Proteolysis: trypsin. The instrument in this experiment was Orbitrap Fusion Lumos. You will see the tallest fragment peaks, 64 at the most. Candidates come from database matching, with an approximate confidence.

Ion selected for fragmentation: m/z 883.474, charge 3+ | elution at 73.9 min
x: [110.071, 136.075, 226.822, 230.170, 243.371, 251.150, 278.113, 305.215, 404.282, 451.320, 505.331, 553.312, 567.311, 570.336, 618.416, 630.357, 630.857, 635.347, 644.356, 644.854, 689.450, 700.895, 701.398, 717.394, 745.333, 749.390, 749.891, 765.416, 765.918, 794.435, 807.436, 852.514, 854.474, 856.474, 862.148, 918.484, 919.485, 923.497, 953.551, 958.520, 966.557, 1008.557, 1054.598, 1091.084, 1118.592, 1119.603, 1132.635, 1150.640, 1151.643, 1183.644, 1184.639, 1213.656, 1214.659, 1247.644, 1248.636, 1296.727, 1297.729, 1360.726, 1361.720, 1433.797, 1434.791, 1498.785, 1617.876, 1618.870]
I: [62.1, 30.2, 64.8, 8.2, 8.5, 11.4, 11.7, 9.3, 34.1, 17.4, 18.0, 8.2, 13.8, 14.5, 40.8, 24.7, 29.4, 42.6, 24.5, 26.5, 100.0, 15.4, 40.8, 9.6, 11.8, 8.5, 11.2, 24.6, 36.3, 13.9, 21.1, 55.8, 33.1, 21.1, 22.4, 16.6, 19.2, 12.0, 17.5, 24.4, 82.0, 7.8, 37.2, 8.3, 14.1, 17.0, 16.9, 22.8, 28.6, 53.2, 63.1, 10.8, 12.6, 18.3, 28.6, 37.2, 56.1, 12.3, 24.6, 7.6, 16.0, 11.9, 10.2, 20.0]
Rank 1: [TMTpro]-VTLAYNPSHLETVNAVALGM[Oxidation]AR isolated at M+1 (0.45)
Peak labels: y9 (918.484), y11 (1118.592), y12 (1247.644), y13 (1360.726), y14++ (749.390), b1 (404.282), b2 (505.331), b3 (618.416), b4 (689.450), b5 (852.514), b6 (966.557), b8 (1150.640), b9++ (644.356), b10++ (700.895), b11++ (765.416), y6-CH4SO (570.336), y10-CH4SO (953.551), y11-CH4SO (1054.598), y12-CH4SO (1183.644), y13-CH4SO (1296.727), y14-CH4SO++ (717.394), y16-CH4SO (1617.876), b8-H2O (1132.635), b9-H2O++ (635.347), b12-NH3++ (807.436), b13-H2O++ (856.474), b18-NH3++ (1091.084), b19-NH3++ (1119.603), int HL (251.150), int YN (278.113), immonium H (110.071), immonium Y (136.075), tag ion (305.215), b9++ isotope (644.854), b10++ isotope (701.398), y14++ isotope (749.891), b11++ isotope (765.918), y9 isotope (919.485), b8 isotope (1151.643), y12-CH4SO isotope (1184.639), y13-CH4SO isotope (1297.729), y13 isotope (1361.720), y16-CH4SO isotope (1618.870)